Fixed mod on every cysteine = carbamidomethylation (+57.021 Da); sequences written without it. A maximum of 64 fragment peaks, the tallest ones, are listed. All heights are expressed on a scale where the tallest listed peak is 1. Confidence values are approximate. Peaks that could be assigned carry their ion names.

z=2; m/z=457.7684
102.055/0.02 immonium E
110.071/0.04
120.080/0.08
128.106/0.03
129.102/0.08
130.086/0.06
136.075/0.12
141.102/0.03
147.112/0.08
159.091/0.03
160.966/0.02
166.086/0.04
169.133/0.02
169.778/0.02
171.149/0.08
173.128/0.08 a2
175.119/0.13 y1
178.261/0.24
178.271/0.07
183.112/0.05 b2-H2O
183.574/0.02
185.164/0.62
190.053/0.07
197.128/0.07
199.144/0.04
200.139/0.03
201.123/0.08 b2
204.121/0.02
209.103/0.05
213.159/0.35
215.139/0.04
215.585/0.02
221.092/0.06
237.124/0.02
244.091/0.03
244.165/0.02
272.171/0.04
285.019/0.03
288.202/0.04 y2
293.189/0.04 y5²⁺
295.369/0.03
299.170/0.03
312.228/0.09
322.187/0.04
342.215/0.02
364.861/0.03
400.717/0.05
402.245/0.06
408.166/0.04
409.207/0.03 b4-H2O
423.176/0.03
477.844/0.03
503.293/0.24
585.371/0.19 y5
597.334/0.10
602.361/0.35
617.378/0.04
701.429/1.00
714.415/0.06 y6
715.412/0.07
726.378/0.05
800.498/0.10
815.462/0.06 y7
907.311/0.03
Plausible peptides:
1. VTEPSILR [0.90]
Mods: none
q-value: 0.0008
Protein match: plus-end-directed kinesin ATPase (KIF1A, A0A096MVN4)
Protein positions: 581-588

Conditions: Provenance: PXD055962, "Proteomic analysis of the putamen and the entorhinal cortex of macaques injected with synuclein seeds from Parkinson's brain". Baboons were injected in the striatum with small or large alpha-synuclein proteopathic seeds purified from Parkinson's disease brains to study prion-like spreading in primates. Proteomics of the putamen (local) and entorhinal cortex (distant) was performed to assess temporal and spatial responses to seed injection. Recorded for this sample: organism: Papio (baboon). Proteins were proteolysed with trypsin. Spectra from Orbitrap Fusion Lumos, fragmentation method HCD.